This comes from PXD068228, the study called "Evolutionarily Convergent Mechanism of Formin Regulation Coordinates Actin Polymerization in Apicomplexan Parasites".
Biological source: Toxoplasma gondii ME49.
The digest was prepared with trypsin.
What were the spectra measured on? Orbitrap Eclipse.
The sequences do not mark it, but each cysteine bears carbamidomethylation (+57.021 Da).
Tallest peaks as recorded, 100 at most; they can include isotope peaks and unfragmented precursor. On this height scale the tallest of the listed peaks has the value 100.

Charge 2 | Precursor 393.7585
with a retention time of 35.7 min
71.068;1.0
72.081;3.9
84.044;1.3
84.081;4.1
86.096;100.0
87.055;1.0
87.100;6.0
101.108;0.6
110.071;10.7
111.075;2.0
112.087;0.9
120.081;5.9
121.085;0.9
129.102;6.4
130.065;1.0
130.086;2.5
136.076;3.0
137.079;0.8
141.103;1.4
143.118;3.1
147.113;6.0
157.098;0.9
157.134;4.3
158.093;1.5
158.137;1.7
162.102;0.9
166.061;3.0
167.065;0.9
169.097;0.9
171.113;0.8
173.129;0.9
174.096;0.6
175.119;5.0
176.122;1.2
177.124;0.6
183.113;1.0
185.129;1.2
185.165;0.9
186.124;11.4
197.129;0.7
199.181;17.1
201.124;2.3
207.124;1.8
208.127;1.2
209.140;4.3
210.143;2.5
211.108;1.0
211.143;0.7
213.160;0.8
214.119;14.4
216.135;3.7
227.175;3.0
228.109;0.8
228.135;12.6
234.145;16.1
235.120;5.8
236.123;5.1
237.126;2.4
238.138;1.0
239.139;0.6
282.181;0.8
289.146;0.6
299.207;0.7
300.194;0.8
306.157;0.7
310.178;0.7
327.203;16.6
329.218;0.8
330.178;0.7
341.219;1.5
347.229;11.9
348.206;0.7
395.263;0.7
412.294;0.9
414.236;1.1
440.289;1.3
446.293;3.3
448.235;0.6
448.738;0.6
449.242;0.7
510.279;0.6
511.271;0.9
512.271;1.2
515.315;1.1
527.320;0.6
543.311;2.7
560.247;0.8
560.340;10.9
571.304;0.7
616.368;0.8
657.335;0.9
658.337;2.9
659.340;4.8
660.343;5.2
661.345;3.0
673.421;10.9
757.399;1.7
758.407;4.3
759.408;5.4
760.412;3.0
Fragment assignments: 147.113 y1 +K | 234.145 y2 +S | 347.229 y3 +I | 446.293 y4 +V | 560.340 y5 +N | 673.421 y6 +L | 227.175 b2 +IL | 341.219 b3 +N | 440.289 b4 +V | 129.102 y1-H2O | 130.086 y1-NH3 | 216.135 y2-H2O | 329.218 y3-H2O | 543.311 y5-NH3 | 199.181 a2 | 412.294 a4 | 173.129 IS-CO internal | 183.113 IS-H2O internal | 185.165 VI-CO internal | 186.124 NV-CO internal | 201.124 IS internal | 213.160 VI internal | 214.119 NV internal | 228.135 LN internal | 282.181 VIS-H2O internal | 300.194 VIS internal | 327.203 LNV internal | 414.236 NVIS internal | 72.081 imm V | 84.081 imm K-NH3 | 86.096 imm L/I | 87.055 imm N | 101.108 imm K | 87.100 imm L/I M+1
Ranking:
  ILNVISK | confident
Mods: none
Matched intensity: 68%
Taxon: Toxoplasma gondii
Precursor neutral mass: 785.502 Da
Residues the ladder does not order: none